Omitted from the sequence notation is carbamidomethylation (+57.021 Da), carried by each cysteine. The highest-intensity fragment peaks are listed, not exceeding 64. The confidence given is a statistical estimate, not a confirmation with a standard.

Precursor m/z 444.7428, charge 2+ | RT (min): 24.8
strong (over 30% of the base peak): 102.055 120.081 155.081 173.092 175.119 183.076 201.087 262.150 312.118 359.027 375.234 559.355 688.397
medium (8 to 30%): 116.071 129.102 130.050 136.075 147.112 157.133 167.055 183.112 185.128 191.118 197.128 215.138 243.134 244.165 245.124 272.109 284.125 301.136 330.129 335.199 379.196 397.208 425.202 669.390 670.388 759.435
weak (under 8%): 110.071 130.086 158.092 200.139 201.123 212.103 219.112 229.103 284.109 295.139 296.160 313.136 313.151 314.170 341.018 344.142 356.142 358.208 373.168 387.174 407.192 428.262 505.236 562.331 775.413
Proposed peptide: EAELALSR
Chance of being right: 99%
Elemental formula: C37H65N11O14; Precursor error: -0.2 ppm; Intensity explained: 62%; Protein: Major antigen-like (LOC116302483, A0A6P8IMP2); Position in protein: 1290-1297; Precursor neutral mass: 887.471 Da; Residues the ladder does not order: L4-A5
Ions assigned: y1 at 175.12 | y2 at 262.15 | y3 at 375.23 | y5 at 559.36 | y6 at 688.40 | y7 at 759.44 | b2 at 201.09 | b3 at 330.13 | y1-NH3 at 158.09 | y2-NH3 at 245.12 | y3-NH3 at 358.21 | y4-H2O at 428.26 | y6-H2O at 670.39 | b2-H2O at 183.08 | b3-H2O at 312.12 | b4-H2O at 425.20 | a1 at 102.06 | a2 at 173.09 | LA-CO internal at 157.13 | LS-H2O internal at 183.11 | LA internal at 185.13 | LS internal at 201.12 | EL-CO internal at 215.14 | EL internal at 243.13 | AEL-H2O internal at 296.16 | AEL internal at 314.17

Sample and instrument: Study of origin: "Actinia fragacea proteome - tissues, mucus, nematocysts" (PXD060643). Source species: Actinia fragacea. Peptides were produced with trypsin as the protease. Instrument for these spectra: Q Exactive HF.